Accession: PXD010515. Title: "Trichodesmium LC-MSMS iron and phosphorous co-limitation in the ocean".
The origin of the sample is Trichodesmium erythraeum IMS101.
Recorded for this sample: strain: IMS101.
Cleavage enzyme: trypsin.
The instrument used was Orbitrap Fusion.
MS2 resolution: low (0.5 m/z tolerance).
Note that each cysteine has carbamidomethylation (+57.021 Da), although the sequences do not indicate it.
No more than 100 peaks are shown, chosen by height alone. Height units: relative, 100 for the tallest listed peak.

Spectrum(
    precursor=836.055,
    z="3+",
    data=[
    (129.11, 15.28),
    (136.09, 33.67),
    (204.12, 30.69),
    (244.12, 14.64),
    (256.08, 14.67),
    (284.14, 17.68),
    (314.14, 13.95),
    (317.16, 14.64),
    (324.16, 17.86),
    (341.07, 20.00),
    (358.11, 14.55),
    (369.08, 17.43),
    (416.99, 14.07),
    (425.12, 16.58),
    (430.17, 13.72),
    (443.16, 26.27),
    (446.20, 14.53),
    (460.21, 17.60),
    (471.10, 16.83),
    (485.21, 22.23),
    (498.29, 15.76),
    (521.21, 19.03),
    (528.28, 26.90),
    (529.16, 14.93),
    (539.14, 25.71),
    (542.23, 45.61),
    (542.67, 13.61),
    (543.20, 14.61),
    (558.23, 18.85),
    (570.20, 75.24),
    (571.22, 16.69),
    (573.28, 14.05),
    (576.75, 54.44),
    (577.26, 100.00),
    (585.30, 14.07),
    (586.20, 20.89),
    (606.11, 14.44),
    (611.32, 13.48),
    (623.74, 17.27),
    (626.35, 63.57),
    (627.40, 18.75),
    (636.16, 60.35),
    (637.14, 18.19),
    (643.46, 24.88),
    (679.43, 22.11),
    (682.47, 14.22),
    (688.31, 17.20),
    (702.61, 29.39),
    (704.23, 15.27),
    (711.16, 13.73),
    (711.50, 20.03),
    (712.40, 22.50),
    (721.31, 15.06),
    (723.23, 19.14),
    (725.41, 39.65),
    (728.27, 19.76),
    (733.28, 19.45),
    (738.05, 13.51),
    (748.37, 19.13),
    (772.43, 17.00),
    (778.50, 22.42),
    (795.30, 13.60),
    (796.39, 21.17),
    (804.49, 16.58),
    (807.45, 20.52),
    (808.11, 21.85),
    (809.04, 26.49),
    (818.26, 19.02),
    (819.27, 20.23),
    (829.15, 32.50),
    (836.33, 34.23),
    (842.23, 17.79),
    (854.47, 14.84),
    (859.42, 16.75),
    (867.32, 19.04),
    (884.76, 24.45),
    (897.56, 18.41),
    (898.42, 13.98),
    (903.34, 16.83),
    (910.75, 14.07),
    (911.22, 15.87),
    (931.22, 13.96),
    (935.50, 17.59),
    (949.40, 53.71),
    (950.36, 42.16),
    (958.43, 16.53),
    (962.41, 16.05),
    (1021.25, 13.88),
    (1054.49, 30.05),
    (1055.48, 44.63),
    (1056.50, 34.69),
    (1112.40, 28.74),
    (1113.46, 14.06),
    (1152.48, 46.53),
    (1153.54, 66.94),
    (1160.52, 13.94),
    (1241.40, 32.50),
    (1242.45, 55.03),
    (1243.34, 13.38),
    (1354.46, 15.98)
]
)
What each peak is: 129.11 = y1-H2O, 136.09 = imm. Y, 204.12 = y2, 317.16 = y3, 430.17 = y4, 443.16 = a4, 471.10 = b4, 528.28 = y9^2+, 542.23 = a5, 570.20 = b5, 571.22 = b5 isotope, 577.26 = y10^2+, 725.41 = y18^3+, 733.28 = b6, 795.30 = y7, 949.40 = b8, 958.43 = y8, 1055.48 = y9, 1056.50 = y9 isotope, 1112.40 = b9, 1113.46 = b9 isotope, 1152.48 = y10 or b19^2+, 1241.40 = b10, 1354.46 = b11
Interpretation: MDSHVYTDYEIPPYYDSLIGK
Confidence: 99%
Explained intensity: 32%
Bond coverage: 14 of 20
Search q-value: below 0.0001
Species: Trichodesmium erythraeum
Neutral mass: 2505.143 Da